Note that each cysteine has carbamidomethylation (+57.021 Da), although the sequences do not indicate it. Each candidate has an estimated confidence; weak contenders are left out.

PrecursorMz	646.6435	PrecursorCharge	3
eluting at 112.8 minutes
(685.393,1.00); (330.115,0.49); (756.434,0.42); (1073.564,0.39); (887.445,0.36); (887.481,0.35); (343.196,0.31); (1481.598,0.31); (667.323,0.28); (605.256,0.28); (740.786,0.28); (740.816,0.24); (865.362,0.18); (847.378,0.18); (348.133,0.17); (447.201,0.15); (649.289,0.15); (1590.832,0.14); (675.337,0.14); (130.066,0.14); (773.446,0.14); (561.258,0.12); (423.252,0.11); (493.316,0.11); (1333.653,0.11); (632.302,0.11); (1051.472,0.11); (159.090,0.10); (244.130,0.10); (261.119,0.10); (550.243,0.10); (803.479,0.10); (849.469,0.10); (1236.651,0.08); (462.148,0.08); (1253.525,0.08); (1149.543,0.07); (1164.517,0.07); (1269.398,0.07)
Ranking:
  DTMVGTPYWMAPEVVNK (very likely)
PTMs: none | Formula: C87H132N20O26S2 | Precursor error: +1.2 ppm | Cleavages seen: 5 of 16 | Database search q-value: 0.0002 | Protein's organism: Fasciola hepatica | Observed mass: 1936.909 Da
Fragment assignments: immonium W 159.090, y2-NH3 244.130, b3-H2O 330.115, y6++ 343.196, internal-PYW 447.201, b6 605.256, y11++ 667.323, y6 685.393, y7 756.434, b8-H2O 847.378, b8 865.362, y8 887.481, b9 1051.472, y9 1073.564, b11 1253.525, y11 1333.653

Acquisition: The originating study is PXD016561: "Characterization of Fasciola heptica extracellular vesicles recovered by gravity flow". The material is from Fasciola hepatica. Sample details: material: extracellular vesicles from excretory-secretory products; time: adult stage, 5 h culture; extract: gravity flow dialysis isolation. Proteolysis: trypsin.